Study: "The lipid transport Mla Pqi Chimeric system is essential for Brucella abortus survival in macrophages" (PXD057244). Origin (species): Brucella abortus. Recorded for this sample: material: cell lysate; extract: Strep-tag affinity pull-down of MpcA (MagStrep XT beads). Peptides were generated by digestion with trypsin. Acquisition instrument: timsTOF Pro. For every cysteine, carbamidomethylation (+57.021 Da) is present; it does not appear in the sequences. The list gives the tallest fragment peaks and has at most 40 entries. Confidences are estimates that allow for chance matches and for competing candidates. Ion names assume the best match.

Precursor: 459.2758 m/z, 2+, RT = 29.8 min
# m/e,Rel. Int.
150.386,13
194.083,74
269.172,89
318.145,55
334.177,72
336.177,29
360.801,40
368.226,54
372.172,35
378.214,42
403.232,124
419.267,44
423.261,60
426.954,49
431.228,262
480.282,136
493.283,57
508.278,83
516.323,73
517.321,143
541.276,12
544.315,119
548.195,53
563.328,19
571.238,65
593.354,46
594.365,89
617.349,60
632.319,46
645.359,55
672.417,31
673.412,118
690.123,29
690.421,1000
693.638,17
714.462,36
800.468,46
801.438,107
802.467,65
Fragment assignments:
334.177  LGY internal
423.261  y3
431.228  PLGY internal
480.282  y4
544.315  PLGYL internal
690.421  y6
801.438  y7-NH3
Proposed sequence: VQPLGYLK, probability 90%
Formula: C44H72N10O11; Monoisotopic mass: 916.5382 Da; Intensity explained: 49%; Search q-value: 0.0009; From protein: Protocatechuate 3,4-dioxygenase, alpha subunit (pcaG, Q578D8); Order not fixed by the main ion series: V1-Q2, P3-L4, Y6-K8